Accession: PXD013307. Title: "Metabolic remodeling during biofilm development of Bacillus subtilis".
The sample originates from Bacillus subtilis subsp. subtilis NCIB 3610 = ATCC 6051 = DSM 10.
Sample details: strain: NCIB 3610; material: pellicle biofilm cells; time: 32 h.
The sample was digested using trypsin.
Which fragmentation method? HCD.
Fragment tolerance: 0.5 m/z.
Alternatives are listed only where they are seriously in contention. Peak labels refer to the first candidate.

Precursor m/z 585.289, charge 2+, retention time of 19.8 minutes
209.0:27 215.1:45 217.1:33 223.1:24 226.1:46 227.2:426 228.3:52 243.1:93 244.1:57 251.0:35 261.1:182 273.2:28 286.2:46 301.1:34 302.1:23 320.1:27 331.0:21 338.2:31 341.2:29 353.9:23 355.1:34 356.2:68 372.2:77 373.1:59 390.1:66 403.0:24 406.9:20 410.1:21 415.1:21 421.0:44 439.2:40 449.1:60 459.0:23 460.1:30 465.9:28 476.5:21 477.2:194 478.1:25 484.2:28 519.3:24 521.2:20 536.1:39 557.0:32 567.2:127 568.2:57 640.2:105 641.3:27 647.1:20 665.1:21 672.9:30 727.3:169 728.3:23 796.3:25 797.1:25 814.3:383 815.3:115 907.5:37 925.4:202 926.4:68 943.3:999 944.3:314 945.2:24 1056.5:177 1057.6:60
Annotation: 227.2 = b2, 243.1 = y2-H2O, 261.1 = y2, 338.2 = b3-H2O, 356.2 = b3, 372.2 = y3-H2O, 390.1 = y3, 477.2 = y4, 478.1 = y4 isotope, 640.2 = y5, 641.3 = y5 isotope, 727.3 = y6, 728.3 = y6 isotope, 796.3 = y7-H2O, 814.3 = y7, 815.3 = y7 isotope, 925.4 = y8-H2O, 943.3 = y8, 944.3 = y8 isotope, 1056.5 = y9, 1057.6 = y9 isotope
Rank 1: IIESSYSENK (confidence 0.99)
Bond coverage: 8 of 9
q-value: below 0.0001
Protein: SPbeta prophage-derived sublancin-168-processing and transport ATP-binding protein SunT (sunT, P68579)
Residues: 692-701